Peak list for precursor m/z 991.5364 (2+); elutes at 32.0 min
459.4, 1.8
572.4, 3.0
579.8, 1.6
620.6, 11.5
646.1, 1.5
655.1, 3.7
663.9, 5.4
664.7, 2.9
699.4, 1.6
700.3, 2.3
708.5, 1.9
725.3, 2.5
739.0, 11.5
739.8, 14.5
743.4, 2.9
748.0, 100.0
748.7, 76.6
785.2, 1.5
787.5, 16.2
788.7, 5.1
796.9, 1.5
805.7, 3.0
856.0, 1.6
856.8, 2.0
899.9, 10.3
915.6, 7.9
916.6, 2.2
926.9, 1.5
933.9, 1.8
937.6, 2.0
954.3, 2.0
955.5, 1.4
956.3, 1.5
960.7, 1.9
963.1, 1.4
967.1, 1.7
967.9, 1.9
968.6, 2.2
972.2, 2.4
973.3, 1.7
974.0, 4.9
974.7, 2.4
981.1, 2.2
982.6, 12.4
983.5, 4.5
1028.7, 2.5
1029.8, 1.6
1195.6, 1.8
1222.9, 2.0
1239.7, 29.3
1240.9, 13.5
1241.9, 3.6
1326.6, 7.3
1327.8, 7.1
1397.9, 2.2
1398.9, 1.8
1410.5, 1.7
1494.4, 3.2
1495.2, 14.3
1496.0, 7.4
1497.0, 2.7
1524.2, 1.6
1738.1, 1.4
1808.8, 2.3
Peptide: ALSTDPASPNLKSQLAAAAR
Estimated probability: 99%
Calculated mass: 1981.0593 Da
Measured neutral mass: 1981.058 Da
Order taken from the database: A1-L2, S3-T4, P9-N10, L15-R20
Peak identities: 572.4 is y6 | 620.6 is y12^2 | 655.1 is y13-H2O^2 | 663.9 is y13^2 | 700.3 is y7 | 725.3 is b8-H2O | 739.0 is y15-H2O^2 | 743.4 is b8 | 748.0 is y15^2 | 787.5 is y8 | 788.7 is y8 M+1 | 805.7 is y16^2 | 899.9 is y18^2 | 915.6 is y9 | 916.6 is y9 M+1 | 982.6 is prec-H2O^2 | 1028.7 is y10 | 1029.8 is y10 M+1 | 1195.6 is b12 | 1239.7 is y12 | 1240.9 is y12 M+1 | 1326.6 is y13 | 1397.9 is y14 | 1398.9 is y14 M+1 | 1495.2 is y15 | 1496.0 is y15 M+1

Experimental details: Organism: Mus musculus. Experimental condition: run type: fraction series; material: bone marrow-derived macrophage conditioned medium; medium: serum-free medium; time: 24 hours culture; extract: SDS-PAGE gel slices, in-gel trypsin digest. Cleavage enzyme: trypsin. Instrument used: LTQ Orbitrap. The fragment scans are low resolution (about ±0.5 m/z).